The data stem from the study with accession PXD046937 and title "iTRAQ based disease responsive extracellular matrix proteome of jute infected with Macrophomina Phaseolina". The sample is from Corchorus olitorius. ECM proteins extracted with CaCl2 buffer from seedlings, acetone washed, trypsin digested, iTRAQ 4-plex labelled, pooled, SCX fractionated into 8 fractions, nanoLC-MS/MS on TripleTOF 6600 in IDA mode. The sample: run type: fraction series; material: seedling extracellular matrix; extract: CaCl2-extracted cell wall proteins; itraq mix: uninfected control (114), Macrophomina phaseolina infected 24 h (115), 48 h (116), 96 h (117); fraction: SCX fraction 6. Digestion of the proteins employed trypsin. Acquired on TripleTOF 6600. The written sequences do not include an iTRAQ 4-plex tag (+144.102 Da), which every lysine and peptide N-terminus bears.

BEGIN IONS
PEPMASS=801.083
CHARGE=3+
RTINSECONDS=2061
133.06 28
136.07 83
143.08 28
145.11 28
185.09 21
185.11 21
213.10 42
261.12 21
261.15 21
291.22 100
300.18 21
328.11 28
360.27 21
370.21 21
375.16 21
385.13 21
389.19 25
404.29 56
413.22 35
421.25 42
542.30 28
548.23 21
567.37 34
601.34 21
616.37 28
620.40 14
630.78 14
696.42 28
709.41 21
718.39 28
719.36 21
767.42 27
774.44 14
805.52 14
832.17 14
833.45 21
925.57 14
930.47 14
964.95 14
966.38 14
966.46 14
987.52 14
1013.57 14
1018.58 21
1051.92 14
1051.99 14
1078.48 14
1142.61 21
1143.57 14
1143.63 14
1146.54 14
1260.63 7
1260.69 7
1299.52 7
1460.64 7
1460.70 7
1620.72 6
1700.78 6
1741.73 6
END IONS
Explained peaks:
291.22,y1 +K
404.29,y2 +L
567.37,y3 +Y
696.42,y4 +E
767.42,y5 +A
1142.61,y8 +PDY
421.25,b2 +LY
833.45,b6
930.47,b7 +P
601.34,b4-H2O
1013.57,b8-H2O
328.11,DPD internal
145.11,intact tag
Best match: LYPTVDPTLDPDYAEYLK, probability 99%
Modifications: only the fixed ones; Chemical formula: C107[13C]6H169N21[15N]2O34; Monoisotopic mass: 2400.2344 Da; Matched intensity: 33%; Bond coverage: 9 of 17; Protein: Peroxidase (COLO4_27057, A0A1R3HT21); Protein positions: 187-204; Residues whose order the peaks leave open: L1-Y2, P3-D6, T8-D10, P11-Y13